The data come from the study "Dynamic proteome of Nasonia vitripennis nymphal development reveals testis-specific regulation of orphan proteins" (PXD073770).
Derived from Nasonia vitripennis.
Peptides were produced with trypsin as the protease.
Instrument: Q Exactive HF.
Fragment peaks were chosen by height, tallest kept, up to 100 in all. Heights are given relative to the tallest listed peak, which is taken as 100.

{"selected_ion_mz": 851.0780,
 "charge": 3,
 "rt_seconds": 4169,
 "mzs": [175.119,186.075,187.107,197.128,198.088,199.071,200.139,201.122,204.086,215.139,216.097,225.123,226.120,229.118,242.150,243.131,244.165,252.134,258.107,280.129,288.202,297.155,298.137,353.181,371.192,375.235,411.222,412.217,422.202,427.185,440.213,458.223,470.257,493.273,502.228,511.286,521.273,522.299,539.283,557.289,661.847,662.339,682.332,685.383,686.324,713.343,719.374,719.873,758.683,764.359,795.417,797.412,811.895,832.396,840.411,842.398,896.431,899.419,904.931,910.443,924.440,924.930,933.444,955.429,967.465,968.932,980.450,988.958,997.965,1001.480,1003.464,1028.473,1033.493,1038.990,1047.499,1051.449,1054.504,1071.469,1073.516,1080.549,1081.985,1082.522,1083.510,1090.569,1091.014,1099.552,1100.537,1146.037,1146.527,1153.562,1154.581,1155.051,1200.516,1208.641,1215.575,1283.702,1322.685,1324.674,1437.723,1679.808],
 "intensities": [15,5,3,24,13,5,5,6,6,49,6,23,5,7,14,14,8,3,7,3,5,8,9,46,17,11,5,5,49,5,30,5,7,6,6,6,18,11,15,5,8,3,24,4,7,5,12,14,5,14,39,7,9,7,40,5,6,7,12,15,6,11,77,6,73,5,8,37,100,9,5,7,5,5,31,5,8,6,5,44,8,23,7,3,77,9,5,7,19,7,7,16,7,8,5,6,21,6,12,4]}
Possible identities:
#1 ELQSVEGEGGQDNKLGDIC(cam)FSLR (prob. 99%)
Modified residues: carbamidomethylation on C19 | Monoisotopic mass: 2550.2020 Da | Mass error: +4.0 ppm | Explained intensity: 69% | Cleavages seen: 20 of 22 | Observed mass: 2550.212 Da
Labelled peaks: y1 = 175.119; int SV = 187.107; int QS-H2O = 198.088; int SL = 201.122; a2 = 215.139; int QS = 216.097; b2-H2O = 225.123; int VE = 229.118; int LQ = 242.150; b2 = 243.131; y2 = 288.202; b3-H2O = 353.181; b3 = 371.192; y3 = 375.235; b4-H2O = 440.213; b4 = 458.223; y4 = 522.299; b5-H2O = 539.283; b5 = 557.289; y11 2+ = 661.847; y5 = 682.332; y6 = 795.417; y14 2+ = 811.895; y15 2+ = 840.411; y16 2+ = 904.931; y7 = 910.443; y17-H2O 2+ = 924.440; y17-NH3 2+ = 924.930; y17 2+ = 933.444; y8 = 967.465; y18-H2O 2+ = 988.958; y18 2+ = 997.965; y19-NH3 2+ = 1038.990; y19 2+ = 1047.499; y9 = 1080.549; y20 2+ = 1091.014; y21-H2O 2+ = 1146.037; y21-NH3 2+ = 1146.527; y21 2+ = 1155.051; y10 = 1208.641; y11 = 1322.685; y12 = 1437.723; y15 = 1679.808